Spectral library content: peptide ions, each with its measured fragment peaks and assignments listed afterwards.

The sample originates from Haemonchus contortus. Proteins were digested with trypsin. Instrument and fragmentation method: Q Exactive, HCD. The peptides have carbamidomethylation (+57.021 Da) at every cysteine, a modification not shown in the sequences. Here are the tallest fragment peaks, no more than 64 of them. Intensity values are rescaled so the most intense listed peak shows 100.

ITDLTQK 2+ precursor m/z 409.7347
x 100.0758 | height 7.0
x 101.0713 | height 29.1 | ann immonium Q
x 102.0552 | height 20.3
x 110.0714 | height 13.0
x 112.0868 | height 11.0
x 115.0869 | height 11.0
x 119.0821 | height 6.6
x 120.0809 | height 37.3
x 129.0656 | height 13.4
x 129.1022 | height 51.2 | ann y(1)-H2O
x 130.0862 | height 36.0 | ann y(1)-NH3
x 136.0757 | height 43.7
x 138.1279 | height 11.4
x 140.0705 | height 50.4
x 140.1432 | height 32.6
x 141.0657 | height 6.7
x 142.1228 | height 30.4
x 147.1128 | height 50.5 | ann y(1)
x 149.0232 | height 29.4
x 152.1065 | height 15.5
x 154.1590 | height 10.6
x 155.1176 | height 15.1
x 168.0650 | height 29.7
x 168.1378 | height 21.9
x 169.1330 | height 22.2
x 170.1414 | height 22.2
x 173.1285 | height 35.0
x 175.1188 | height 48.9
x 182.1284 | height 16.1
x 183.1123 | height 24.2
x 185.0921 | height 27.4
x 185.1283 | height 11.1
x 185.1646 | height 10.7
x 187.1438 | height 40.2 | ann a(2)
x 197.1275 | height 16.5 | ann b(2)-H2O
x 201.1234 | height 57.7
x 203.1024 | height 98.9
x 215.1382 | height 18.1 | ann b(2)
x 217.0826 | height 20.5
x 229.1189 | height 13.6
x 230.1133 | height 26.7
x 231.0966 | height 32.1
x 240.1336 | height 14.9
x 249.1595 | height 12.1
x 257.1609 | height 19.8 | ann y(2)-H2O
x 258.1444 | height 37.6 | ann y(2)-NH3
x 272.1353 | height 27.1
x 273.2323 | height 10.2
x 275.1704 | height 22.3 | ann y(2)
x 289.1631 | height 19.7
x 306.2426 | height 15.2
x 312.1551 | height 17.6 | ann b(3)-H2O
x 330.1648 | height 18.5 | ann b(3)
x 363.3010 | height 23.6
x 371.1984 | height 10.7
x 376.2192 | height 42.3 | ann y(3)
x 388.2313 | height 33.1
x 413.2020 | height 12.6
x 431.2132 | height 10.9 | ann int(TDLT)
x 489.3042 | height 20.5 | ann y(4)
x 501.3127 | height 14.7
x 588.3469 | height 100.0
x 604.3327 | height 14.3 | ann y(5)
x 705.3773 | height 29.8 | ann y(6)
Posterior probability: 0.99